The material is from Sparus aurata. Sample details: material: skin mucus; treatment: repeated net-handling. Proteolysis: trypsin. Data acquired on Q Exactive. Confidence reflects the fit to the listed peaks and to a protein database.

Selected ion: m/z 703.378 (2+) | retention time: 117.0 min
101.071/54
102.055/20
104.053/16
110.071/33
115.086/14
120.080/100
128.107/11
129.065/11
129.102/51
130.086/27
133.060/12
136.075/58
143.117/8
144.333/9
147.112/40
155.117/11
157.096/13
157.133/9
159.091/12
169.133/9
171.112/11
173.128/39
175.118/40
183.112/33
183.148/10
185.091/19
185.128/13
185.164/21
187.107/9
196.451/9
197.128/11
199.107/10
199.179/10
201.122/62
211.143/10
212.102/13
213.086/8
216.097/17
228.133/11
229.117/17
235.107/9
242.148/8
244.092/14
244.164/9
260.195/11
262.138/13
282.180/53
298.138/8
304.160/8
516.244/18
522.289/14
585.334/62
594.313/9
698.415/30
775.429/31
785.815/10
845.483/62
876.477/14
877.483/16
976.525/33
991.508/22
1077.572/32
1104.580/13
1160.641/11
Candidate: LSQTMFLPLAER [near certain]
Mods: none; Molecular formula: C63H104N16O18S; Backbone bonds with an ion: 8 of 11
Annotation:
101.071/54 "Imm-Q"
102.055/20 "Imm-E"
104.053/16 "Imm-M"
110.071/33 "unknown"
115.086/14 "unknown"
120.080/100 "Imm-F"
128.107/11 "unknown"
129.065/11 "unknown"
129.102/51 "unknown"
130.086/27 "unknown"
133.060/12 "unknown"
136.075/58 "unknown"
143.117/8 "unknown"
144.333/9 "unknown"
147.112/40 "unknown"
155.117/11 "unknown"
157.096/13 "unknown"
157.133/9 "unknown"
159.091/12 "unknown"
169.133/9 "unknown"
171.112/11 "unknown"
173.128/39 "a2"
175.118/40 "y1"
183.112/33 "b2-H2O"
183.148/10 "unknown"
185.091/19 "unknown"
185.128/13 "unknown"
185.164/21 "unknown"
187.107/9 "unknown"
196.451/9 "unknown"
197.128/11 "unknown"
199.107/10 "unknown"
199.179/10 "unknown"
201.122/62 "b2"
211.143/10 "unknown"
212.102/13 "unknown"
213.086/8 "unknown"
216.097/17 "unknown"
228.133/11 "unknown"
229.117/17 "unknown"
235.107/9 "unknown"
242.148/8 "unknown"
244.092/14 "unknown"
244.164/9 "unknown"
260.195/11 "unknown"
262.138/13 "unknown"
282.180/53 "int(PLA)"
298.138/8 "unknown"
304.160/8 "y2"
516.244/18 "unknown"
522.289/14 "unknown"
585.334/62 "y5"
594.313/9 "y10-H2O^2+"
698.415/30 "y6"
775.429/31 "unknown"
785.815/10 "unknown"
845.483/62 "y7"
876.477/14 "unknown"
877.483/16 "unknown"
976.525/33 "y8"
991.508/22 "unknown"
1077.572/32 "y9"
1104.580/13 "unknown"
1160.641/11 "unknown"